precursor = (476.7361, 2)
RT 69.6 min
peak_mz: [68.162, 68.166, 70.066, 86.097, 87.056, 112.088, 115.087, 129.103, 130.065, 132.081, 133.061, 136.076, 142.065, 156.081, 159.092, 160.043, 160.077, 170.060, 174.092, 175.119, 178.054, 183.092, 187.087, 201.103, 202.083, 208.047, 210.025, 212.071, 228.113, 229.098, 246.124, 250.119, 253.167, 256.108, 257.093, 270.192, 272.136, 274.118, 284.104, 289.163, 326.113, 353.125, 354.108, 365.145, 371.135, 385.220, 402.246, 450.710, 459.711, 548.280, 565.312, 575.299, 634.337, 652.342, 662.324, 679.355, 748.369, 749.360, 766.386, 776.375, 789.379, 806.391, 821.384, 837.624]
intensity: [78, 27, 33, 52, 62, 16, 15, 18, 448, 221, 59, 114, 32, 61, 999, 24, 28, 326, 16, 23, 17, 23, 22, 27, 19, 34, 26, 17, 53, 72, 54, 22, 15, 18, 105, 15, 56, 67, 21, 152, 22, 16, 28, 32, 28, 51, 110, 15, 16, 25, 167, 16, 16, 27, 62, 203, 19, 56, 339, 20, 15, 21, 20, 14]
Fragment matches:
- 133.061: y1 +N
- 289.163: y2 +R
- 402.246: y3 +L
- 565.312: y4 +Y
- 679.355: y5 +N
- 766.386: y6 +S
- 274.118: b2 +WS
- 272.136: y2-NH3
- 385.220: y3-NH3
- 548.280: y4-NH3
- 662.324: y5-NH3
- 748.369: y6-H2O
- 749.360: y6-NH3
- 256.108: b2-H2O
- 371.135: b3-NH3
- 246.124: a2
- 202.083: SN internal
- 270.192: LR internal
- 365.145: SNY internal
- 86.097: L/I immonium
- 87.056: N immonium
- 112.088: R-NH3 immonium
- 136.076: Y immonium
- 159.092: W immonium
Matches: {"WSNYLRN": "very strong"}
Elemental formula: C43H61N13O12
Precursor error: +1.5 ppm
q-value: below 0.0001
From protein: Ribosomal protein S6 (LtaPh_3404400, A0A640KX95)
Protein's organism: Leishmania tarentolae
Stretches of unproven order: none

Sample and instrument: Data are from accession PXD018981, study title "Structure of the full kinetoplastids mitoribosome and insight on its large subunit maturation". Species listed for the study: Leishmania tarentolae and Trypanosoma cruzi cruzi. Digestion of the proteins employed trypsin. Instrument | Q Exactive.